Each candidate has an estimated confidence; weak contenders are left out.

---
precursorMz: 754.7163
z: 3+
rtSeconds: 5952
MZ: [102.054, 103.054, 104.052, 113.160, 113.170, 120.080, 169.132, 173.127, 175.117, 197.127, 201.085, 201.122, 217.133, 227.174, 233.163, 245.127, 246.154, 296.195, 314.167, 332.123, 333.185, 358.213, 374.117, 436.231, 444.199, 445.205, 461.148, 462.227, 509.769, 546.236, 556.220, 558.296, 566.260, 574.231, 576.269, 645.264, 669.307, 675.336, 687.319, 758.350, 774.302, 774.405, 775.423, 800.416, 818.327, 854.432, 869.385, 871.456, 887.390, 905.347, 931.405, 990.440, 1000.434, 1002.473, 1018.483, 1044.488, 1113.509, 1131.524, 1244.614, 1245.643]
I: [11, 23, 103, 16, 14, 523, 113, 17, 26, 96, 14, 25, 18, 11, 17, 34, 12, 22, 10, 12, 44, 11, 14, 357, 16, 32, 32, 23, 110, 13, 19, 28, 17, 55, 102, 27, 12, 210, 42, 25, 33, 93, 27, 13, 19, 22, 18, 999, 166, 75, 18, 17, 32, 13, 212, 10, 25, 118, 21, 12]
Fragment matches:
m/z 175.117: y1 +R
m/z 246.154: y2 +A
m/z 333.185: y3 +S
m/z 462.227: y4 +E
m/z 576.269: y5 +N
m/z 675.336: y6 +V
m/z 774.405: y7 +V
m/z 871.456: y8 +P
m/z 436.231: y8^2
m/z 509.769: y9^2 +F
m/z 201.122: b2 +IS
m/z 574.231: b5 +DEE
m/z 687.319: b6 +I
m/z 758.350: b7 +A
m/z 887.390: b8 +E
m/z 1131.524: b10 +ML
m/z 445.205: y4-17
m/z 854.432: y8-17
m/z 556.220: b5-18
m/z 669.307: b6-18
m/z 869.385: b8-18
m/z 1113.509: b10-18
m/z 173.127: a2
m/z 546.236: a5
m/z 169.132: int(PV-28)
m/z 197.127: int(PV)
m/z 201.085: int(AE)
m/z 217.133: int(ML-28)
m/z 227.174: int(LL)
m/z 245.127: int(ML)
m/z 296.195: int(PVV)
m/z 314.167: int(EIA)
m/z 332.123: int(AEM)
m/z 358.213: int(MLL)
m/z 374.117: int(DEE)
m/z 461.148: int(SDEE)
m/z 102.054: imm E
m/z 104.052: imm M
m/z 120.080: imm F
Interpretation: ISDEEIAEMLLFPVVNESAR
Match probability: 0.99
Modifications: none | Theoretical neutral mass: 2261.1249 Da | Precursor error: +0.9 ppm | Intensity explained: 84% | Cleavages seen: 15 of 19 | Observed mass: 2261.127 Da | Stretches of unproven order: I1-S2, D3-E5, M9-L10

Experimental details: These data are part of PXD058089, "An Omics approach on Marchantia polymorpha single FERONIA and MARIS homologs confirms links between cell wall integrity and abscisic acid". Biological source: Marchantia polymorpha. The sample: run type: fraction series; material: thallus with rhizoids; pooled conditions: Tak-1, Tak-2, Mpfer-1, Mpmri-1; extract: strong cation exchange fractionation; fraction: SCX fraction 7. Digestion enzyme: trypsin. MS/MS on Q Exactive Plus, fragmentation by HCD.